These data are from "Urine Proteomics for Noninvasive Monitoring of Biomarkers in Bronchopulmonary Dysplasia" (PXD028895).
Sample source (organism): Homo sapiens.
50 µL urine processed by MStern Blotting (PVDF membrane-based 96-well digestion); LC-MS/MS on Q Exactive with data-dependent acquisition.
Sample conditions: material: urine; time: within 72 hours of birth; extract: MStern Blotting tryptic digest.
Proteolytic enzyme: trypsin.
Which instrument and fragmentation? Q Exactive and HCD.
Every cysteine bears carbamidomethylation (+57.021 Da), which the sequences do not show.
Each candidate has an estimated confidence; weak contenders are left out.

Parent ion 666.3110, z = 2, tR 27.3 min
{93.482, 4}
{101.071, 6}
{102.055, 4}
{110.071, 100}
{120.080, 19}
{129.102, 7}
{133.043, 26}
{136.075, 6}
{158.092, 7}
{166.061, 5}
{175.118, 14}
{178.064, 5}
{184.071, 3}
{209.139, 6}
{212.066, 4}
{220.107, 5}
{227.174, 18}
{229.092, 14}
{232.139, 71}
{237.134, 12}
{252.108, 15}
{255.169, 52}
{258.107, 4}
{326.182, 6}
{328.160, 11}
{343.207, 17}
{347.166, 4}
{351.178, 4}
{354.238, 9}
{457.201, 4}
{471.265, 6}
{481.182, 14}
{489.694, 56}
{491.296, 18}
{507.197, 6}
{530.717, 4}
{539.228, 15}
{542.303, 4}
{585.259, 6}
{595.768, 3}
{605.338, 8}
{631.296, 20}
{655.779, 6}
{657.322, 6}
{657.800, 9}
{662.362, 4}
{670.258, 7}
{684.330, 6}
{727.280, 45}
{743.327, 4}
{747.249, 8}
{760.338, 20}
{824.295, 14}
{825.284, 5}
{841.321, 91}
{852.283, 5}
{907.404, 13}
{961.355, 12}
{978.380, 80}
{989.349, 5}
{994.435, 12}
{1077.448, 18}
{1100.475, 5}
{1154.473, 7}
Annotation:
175.118,y(1)
232.139,y(2)
347.166,y(3)
507.197,y(4)
670.258,y(5)
727.280,y(6)
841.321,y(7)
978.380,y(8)
489.694,y(8)++
1077.448,y(9)
539.228,y(9)++
595.768,y(10)++
255.169,b(2)
354.238,b(3)
491.296,b(4)
605.338,b(5)
662.362,b(6)
1100.475,b(9)
158.092,y(1)-NH3
824.295,y(7)-NH3
961.355,y(8)-NH3
481.182,y(8)-NH3++
530.717,y(9)-NH3++
227.174,a(2)
657.800,precursor-NH3++
209.139,int(VH-CO)
237.134,int(VH)
252.108,int(HN)
351.178,int(VHN)
110.071,immonium H
133.043,immonium C(cam)
136.075,immonium Y
ID: (+27.99)-LIVHNGYCDGR
Certainty: 90%
Alternative assignments: -
Error: -1.0 ppm
Explained intensity: 75%
Backbone bonds with an ion: 10 of 10
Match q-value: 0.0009
Observed mass: 1330.607 Da
Residues the ladder does not order: none